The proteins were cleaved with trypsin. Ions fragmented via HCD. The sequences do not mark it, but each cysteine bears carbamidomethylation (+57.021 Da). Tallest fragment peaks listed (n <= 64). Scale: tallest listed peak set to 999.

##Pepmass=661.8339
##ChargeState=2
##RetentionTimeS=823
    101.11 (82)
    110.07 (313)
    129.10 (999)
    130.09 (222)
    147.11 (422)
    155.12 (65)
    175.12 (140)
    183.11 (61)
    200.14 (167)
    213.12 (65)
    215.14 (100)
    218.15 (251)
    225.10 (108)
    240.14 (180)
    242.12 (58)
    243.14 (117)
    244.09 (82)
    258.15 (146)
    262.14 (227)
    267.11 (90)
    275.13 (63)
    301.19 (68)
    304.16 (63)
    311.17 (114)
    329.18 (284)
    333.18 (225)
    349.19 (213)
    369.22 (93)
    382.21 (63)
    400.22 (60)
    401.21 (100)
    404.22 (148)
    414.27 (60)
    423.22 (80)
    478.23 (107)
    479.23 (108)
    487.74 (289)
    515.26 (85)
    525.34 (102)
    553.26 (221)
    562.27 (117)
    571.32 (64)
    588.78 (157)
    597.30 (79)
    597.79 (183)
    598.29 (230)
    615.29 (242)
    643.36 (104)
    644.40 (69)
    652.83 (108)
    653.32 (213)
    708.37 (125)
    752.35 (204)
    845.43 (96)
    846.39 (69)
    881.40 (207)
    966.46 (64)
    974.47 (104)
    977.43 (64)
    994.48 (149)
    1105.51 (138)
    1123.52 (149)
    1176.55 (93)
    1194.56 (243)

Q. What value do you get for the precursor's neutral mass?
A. Mass (neutral) 1321.653 Da, computed as (m/z − 1.00728) × 2.

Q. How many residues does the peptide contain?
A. It has 11 residues.

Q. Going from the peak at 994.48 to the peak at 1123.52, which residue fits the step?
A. The residue mass of glutamate (E) is 129.04, which matches the gap of 129.04.

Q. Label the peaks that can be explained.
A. 147.11 -> y1 +K | 218.15 -> y2 +A | 349.19 -> y3 +M | 478.23 -> y4 +E | 615.29 -> y5 +H | 752.35 -> y6 +H | 881.40 -> y7 +E | 994.48 -> y8 +I | 1123.52 -> y9 +E | 562.27 -> y9++ | 1194.56 -> y10 +A | 597.79 -> y10++ | 200.14 -> b2 +KA | 329.18 -> b3 +E | 708.37 -> b6 +IEH | 845.43 -> b7 +H | 423.22 -> b7++ | 974.47 -> b8 +E | 487.74 -> b8++ | 1105.51 -> b9 +M | 553.26 -> b9++ | 1176.55 -> b10 +A | 588.78 -> b10++ | 129.10 -> y1-H2O | 130.09 -> y1-NH3 | 183.11 -> b2-NH3 | 311.17 -> b3-H2O | 479.23 -> b8-NH3++ | 101.11 -> a1 | 301.19 -> a3 | 652.83 -> precursor-H2O++ | 653.32 -> precursor-NH3++ | 215.14 -> internal EI-CO | 243.14 -> internal EI | 267.11 -> internal EH | 275.13 -> internal HH | 110.07 -> imm H | 598.29 -> y10++ isotope

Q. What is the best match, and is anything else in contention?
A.
1. KAEIEHHEMAK | 99%